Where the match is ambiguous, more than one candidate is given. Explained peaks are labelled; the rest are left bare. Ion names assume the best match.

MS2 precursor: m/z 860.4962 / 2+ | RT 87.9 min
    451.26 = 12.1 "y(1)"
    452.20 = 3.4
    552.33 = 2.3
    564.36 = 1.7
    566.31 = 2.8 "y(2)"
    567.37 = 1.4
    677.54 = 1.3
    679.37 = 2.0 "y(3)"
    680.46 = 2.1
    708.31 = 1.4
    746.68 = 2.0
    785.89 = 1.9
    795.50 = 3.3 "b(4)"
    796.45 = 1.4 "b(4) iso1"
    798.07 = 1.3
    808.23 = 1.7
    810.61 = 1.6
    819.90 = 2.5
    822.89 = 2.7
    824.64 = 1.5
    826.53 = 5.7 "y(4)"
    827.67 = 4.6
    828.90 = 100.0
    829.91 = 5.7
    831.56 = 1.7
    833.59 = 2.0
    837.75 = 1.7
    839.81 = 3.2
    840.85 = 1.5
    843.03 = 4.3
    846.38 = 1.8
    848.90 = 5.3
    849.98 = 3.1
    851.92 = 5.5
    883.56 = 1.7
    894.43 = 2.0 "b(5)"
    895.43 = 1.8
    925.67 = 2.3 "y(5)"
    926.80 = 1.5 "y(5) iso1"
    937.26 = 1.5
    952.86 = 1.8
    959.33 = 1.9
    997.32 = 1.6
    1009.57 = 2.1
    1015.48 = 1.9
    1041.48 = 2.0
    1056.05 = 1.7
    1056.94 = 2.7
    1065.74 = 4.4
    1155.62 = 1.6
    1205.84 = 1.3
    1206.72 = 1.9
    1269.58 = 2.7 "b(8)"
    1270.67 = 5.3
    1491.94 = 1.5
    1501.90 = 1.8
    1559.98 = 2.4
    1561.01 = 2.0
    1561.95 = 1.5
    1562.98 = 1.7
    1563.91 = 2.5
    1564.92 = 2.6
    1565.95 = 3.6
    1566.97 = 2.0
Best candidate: [+304.2071]-M[+15.9949]ETIVFLDK[+304.2071]
Certainty: very likely, 90%
Mods: a TMTpro tag on the N-terminus, oxidation on M1 and a TMTpro tag on K9
Chemical formula: C66[13C]14H132N12[15N]4O22S
Mass error: +0.3 ppm
Backbone bonds with an ion: 5 of 8
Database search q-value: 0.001
Source protein: Protein-L-isoaspartate O-methyltransferase domain-containing protein 2 (Pcmtd2, Q8BHD8)
Protein positions: 285-293
Order not shown by the fragments: M1-I4

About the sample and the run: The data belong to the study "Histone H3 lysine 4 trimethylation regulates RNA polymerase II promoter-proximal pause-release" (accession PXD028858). Source organism: Mus musculus. Conditions of this sample: strain: E14 embryonic stem cells, DPY30-mAID; material: cells; extract: immunoprecipitate; mixed conditions: vehicle (DMSO) 0 h and auxin 8 h; anti-RNA polymerase II and IgG control pull-downs. Digestion of the proteins employed trypsin. Recorded with CID fragmentation (instrument: Orbitrap Fusion Lumos). Expect fragment mass errors of up to 0.5 m/z.